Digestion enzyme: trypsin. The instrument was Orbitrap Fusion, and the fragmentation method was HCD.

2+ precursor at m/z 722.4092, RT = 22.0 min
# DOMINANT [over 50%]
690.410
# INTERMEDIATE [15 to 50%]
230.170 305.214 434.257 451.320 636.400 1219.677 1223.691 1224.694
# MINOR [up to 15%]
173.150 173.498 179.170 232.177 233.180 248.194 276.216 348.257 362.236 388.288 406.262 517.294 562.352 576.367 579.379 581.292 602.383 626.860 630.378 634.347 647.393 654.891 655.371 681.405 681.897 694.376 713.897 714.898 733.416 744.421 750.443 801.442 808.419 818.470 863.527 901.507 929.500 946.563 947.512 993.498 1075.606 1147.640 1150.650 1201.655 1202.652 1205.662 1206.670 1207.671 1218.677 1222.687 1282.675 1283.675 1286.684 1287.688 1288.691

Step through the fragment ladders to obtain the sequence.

The precursor at m/z 722.4092, charge 2+, has a neutral mass of 1442.804 Da.

Stepping through the y ions from the C-terminus, beginning from water plus a proton (19.018):
y1 451.320: +432.302 = K(+304.21)
y2 579.379: +128.059 = Q
y3 636.400: +57.021 = G
y4 750.443: +114.043 = N
y5 863.527: +113.084 = L/I
Spacing between the final y ion and MH+: 580.28 = a gap that may be E + M(+15.99), after taking off the terminal +304.21 (this step gives no order)

From the N-terminus, the b series, with one proton (1.007) as its origin:
b1 434.257: +433.250 = E with the terminal +304.21
b2 581.292: +147.035 = M(+15.99)
b3 694.376: +113.084 = L/I
b4 808.419: +114.043 = N
b6 993.498: +185.079 = a gap that may be A + N, or G + Q (this step gives no order)
Delta (MH+ - H2O - last b): 432.30 = K(+304.21)

The match is (tmtpro)-EM(ox)LNGQK(tmtpro) (calculated mass 1442.805 Da). The masses do not tell L from I, so that choice is not read from the ladders.

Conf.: 99%
Peak identities: prec-CH4SO++ at 690.41 | b1 at 434.26 | y1 at 451.32 | y3 at 636.40 | intact tag at 305.21 | a1 at 406.26 | y4 at 750.44 | b4-CH4SO at 744.42 | b2-CH4SO at 517.29 | y6-CH4SO at 946.56 | b6-CH4SO at 929.50 | b3-CH4SO at 630.38 | y5 at 863.53 | y2 at 579.38 | b2 at 581.29 | b4 at 808.42 | b5-CH4SO at 801.44 | b3 at 694.38 | prec-NH3++ at 713.90 | y4-NH3 at 733.42 | b6 at 993.50 | y2-NH3 at 562.35